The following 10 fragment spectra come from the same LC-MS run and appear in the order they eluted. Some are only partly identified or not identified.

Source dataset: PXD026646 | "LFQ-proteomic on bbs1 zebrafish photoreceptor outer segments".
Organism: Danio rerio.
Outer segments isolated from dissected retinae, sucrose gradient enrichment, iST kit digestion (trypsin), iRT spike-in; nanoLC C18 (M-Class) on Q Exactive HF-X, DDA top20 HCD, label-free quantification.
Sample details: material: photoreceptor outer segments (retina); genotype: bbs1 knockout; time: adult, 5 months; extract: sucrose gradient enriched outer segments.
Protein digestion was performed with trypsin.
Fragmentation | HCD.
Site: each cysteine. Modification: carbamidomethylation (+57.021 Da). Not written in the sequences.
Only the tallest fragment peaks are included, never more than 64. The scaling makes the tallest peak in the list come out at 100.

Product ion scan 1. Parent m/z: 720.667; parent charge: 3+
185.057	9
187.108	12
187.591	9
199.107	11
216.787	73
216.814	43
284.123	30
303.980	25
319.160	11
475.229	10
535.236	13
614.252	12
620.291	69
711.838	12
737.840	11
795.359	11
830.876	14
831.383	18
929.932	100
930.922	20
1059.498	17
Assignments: 1059.498 [y9], 737.840 [y13++], 795.359 [y14++], 830.876 [y15++], 929.932 [y17++], 620.291 [y17+++], 185.057 [b2-H2O], 284.123 [b3-H2O], 831.383 [y15++ 13C]
Peptide: DSVPTAN[Deamidated]GETKPEEETETPK (confidence 85%)
Formula: C89H142N22O40
Calculated monoisotopic mass: 2158.9754 Da
Species: Danio rerio

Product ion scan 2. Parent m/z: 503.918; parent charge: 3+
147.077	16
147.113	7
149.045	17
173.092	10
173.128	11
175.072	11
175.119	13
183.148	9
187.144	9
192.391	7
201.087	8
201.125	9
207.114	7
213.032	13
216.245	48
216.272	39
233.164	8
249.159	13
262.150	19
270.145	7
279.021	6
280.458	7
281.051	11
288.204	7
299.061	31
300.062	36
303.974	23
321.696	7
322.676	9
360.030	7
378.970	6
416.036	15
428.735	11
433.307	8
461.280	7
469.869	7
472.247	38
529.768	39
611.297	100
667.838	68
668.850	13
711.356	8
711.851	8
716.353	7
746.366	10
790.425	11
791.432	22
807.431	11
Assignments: 175.119 [y1], 262.150 [y2], 322.676 [y5++], 472.247 [y8++], 529.768 [y9++], 611.297 [y10++], 667.838 [y11++], 711.356 [y12++], 175.072 [b2], 270.145 [b3-H2O], 147.077 [a2], 173.128 [internal SL-CO], 201.125 [internal SL]
Peptide: SSLYDGIERPESR as its M+1 isotope (confidence 99%)
Formula: C63H101N19O24
Calculated monoisotopic mass: 1507.7267 Da
Species: Danio rerio

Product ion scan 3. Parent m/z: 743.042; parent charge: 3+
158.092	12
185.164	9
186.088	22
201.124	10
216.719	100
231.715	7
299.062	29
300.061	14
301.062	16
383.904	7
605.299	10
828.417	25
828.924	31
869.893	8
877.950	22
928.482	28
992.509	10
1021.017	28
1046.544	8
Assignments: 828.417 [y13++], 877.950 [y14++], 928.482 [y15++], 992.509 [y16++], 1021.017 [y17++], 186.088 [b2], 158.092 [a2], 828.924 [y13++ 13C]
Peptide: NAGQTVTIITQYRPEEYSR as its M+1 isotope (confidence 90%)
Formula: C96H152N28O33
Calculated monoisotopic mass: 2225.1077 Da

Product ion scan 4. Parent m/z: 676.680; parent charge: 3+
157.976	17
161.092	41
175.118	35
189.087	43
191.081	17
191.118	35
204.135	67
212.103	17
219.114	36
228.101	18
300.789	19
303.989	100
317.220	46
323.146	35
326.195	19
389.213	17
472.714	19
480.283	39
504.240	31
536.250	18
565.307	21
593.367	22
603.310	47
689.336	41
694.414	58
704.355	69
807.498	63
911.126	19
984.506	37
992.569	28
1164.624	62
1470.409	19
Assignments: 175.118 [y1], 389.213 [y3], 504.240 [y4], 603.310 [y5], 704.355 [y6], 219.114 [b2], 984.506 [b9], 191.118 [a2]
Peptide: AFITVHVTDPNQTVDVDR as its M+1 isotope (confidence 90%)
Formula: C88H139N25O30
Calculated monoisotopic mass: 2026.0120 Da
Species: Danio rerio

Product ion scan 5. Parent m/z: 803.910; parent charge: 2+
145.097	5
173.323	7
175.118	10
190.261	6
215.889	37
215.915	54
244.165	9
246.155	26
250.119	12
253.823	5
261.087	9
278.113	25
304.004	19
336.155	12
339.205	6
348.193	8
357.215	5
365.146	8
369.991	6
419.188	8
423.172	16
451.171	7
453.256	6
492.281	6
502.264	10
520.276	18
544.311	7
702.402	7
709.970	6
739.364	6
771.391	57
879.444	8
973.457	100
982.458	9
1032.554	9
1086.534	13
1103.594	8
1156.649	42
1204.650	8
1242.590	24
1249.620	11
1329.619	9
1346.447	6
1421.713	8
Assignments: 175.118 [y1], 419.188 [y3], 973.457 [y8], 1086.534 [y9], 1249.620 [y10], 1421.713 [y12], 357.215 [b4], 520.276 [b5], 339.205 [b4-H2O], 502.264 [b5-H2O], 492.281 [a5], 336.155 [internal TAY], 348.193 [internal AYI]
Peptide: LATAYIPQITDEDR as its M+1 isotope (confidence 85%)
Formula: C70H112N18O25
Calculated monoisotopic mass: 1604.8046 Da
Species: Danio rerio

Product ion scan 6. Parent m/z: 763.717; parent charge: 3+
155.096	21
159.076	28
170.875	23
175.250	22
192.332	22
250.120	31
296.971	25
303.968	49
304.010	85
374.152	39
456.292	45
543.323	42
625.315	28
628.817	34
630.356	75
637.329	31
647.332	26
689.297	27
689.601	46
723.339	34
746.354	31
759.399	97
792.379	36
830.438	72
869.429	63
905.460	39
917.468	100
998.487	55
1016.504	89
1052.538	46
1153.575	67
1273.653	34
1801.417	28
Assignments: 456.292 [y4], 543.323 [y5], 630.356 [y6], 759.399 [y7], 830.438 [y8], 917.468 [y9], 637.329 [y13++], 869.429 [b9], 1016.504 [b10], 628.817 [y13-NH3++], 998.487 [b10-H2O], 159.076 [internal GT]
Peptide: PVLGTGTQDFPTSASAESSPLAR (confidence 90%)
Formula: C98H157N27O36
Calculated monoisotopic mass: 2288.1285 Da
Species: Danio rerio

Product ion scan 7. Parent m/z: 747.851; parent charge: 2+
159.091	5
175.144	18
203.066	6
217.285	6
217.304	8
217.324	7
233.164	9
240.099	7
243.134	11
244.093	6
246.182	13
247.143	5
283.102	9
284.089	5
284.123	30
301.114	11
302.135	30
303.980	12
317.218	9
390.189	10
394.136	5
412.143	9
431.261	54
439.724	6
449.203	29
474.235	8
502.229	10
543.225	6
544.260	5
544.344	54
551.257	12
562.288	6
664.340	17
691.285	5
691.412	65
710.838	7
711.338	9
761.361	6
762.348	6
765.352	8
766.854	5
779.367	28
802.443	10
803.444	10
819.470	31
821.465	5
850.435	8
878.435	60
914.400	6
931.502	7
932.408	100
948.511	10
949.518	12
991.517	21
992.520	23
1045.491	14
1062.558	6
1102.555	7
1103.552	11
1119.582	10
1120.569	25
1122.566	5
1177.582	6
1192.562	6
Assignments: 932.408 [y8], 1045.491 [y9], 1192.562 [y10], 203.066 [b2], 302.135 [b3], 449.203 [b4], 562.288 [b5], 914.400 [y8-H2O], 284.123 [b3-H2O], 159.091 [imm W]
Peptide: DSVFIPSGWDNEK as its M+1 isotope (confidence 75%)

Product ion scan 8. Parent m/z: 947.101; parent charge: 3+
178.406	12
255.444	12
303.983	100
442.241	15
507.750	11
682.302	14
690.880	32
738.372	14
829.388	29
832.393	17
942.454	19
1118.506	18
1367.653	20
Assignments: 682.302 [y6], 829.388 [y7], 942.454 [y8], 442.241 [b4], 832.393 [b7], 1118.506 [b10]
Peptide: RAVDFQDAQSYADDNSLLFM[Oxidation]ETSAK as its M+1 isotope (confidence 90%)
Formula: C121H184N32O45S
Calculated monoisotopic mass: 2837.2814 Da
Species: Danio rerio

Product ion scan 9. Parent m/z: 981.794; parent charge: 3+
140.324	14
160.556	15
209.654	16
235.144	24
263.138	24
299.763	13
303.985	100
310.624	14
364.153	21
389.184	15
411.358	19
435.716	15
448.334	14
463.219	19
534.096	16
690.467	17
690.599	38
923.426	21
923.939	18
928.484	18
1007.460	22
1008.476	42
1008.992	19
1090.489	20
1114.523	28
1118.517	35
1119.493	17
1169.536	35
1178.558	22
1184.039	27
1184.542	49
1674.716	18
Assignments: 1178.558 [y12], 923.426 [y19++], 1008.476 [y21++], 1118.517 [y23++], 1184.039 [y24++], 263.138 [b2], 463.219 [b4], 235.144 [a2], 364.153 [internal YAE], 1184.542 [y24++ 13C]
Peptide: VYAEIMGYGLSGDASHITAPTADGDGAFR as its M+1 isotope (confidence 90%)
Formula: C128H192N34O44S
Calculated monoisotopic mass: 2941.3552 Da
Species: Danio rerio

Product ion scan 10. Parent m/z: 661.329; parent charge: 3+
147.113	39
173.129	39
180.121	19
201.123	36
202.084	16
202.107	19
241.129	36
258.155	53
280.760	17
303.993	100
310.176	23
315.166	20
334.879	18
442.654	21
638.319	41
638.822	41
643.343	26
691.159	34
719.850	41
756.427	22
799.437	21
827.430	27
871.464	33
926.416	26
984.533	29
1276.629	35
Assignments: 147.113 [y1], 827.430 [y7], 638.319 [y11++], 719.850 [y12++], 201.123 [b2], 315.166 [b3], 173.129 [a2], 638.822 [y11++ 13C]
Peptide: LSNLDYPVHDFGDLTFK as its M+1 isotope (confidence 90%)
Formula: C92H133N21O28
Calculated monoisotopic mass: 1979.9629 Da
Species: Danio rerio